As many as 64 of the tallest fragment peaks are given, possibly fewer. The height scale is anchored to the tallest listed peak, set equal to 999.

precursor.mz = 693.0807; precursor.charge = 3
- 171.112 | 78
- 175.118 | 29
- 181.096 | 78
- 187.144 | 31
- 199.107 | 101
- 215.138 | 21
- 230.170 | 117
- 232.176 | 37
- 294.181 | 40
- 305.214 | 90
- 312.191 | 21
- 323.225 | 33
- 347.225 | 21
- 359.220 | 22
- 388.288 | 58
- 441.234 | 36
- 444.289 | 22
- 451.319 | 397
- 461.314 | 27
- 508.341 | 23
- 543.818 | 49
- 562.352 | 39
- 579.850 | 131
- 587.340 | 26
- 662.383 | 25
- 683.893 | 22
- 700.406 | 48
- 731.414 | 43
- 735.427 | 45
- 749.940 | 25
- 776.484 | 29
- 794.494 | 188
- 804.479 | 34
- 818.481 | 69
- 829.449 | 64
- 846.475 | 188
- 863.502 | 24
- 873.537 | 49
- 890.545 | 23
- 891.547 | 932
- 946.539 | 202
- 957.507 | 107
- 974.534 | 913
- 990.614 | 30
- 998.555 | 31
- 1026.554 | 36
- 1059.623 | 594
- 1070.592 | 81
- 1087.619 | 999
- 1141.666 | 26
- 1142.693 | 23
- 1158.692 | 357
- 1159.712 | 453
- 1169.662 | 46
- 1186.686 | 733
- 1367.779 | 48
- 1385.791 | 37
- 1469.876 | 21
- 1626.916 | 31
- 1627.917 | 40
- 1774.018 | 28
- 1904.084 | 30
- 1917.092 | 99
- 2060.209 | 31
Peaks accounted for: 171.112: int(PT-CO), 181.096: int(PT-H2O), 187.144: int(TL-CO), 199.107: int(PT), 215.138: int(TL), 294.181: int(PTL-H2O), 305.214: intact tag, 312.191: int(PTL), 347.225: y3++, 359.220: b3++, 441.234: int(PTLE), 451.319: y1, 461.314: b1, 562.352: y2-H2O, 683.893: b9-H2O++, 700.406: b3-NH3, 776.484: y4-H2O, 794.494: y4, 818.481: a4, 829.449: b4-NH3, 846.475: b4, 873.537: y5-H2O, 891.547: y5, 946.539: a5, 957.507: b5-NH3, 974.534: b5, 990.614: y6, 1059.623: a6, 1070.592: b6-NH3, 1087.619: b6, 1158.692: a7, 1169.662: b7-NH3, 1186.686: b7, 1626.916: b11, 1627.917: b11 isotope
Match: (tmtpro)-RQQEQLVPTLEK(tmtpro) (prob. 0.99)
Mods: a TMTpro tag on the N-terminus and a TMTpro tag on K12; Molecular formula: C79[13C]14H159N21[15N]4O27; Precursor error: +0.7 ppm; Explained intensity: 81%; Cleavages seen: 9 of 11; Taxon: Mus musculus; Neutral mass: 2076.220 Da

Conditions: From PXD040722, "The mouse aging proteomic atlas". Taxon: Mus musculus. Recorded for this sample: strain: C57BL/6J; genotype: wild type; mixed in run: ages 6, 15, 24 and 30 months. The protease here was trypsin. Acquired on Orbitrap Fusion Lumos.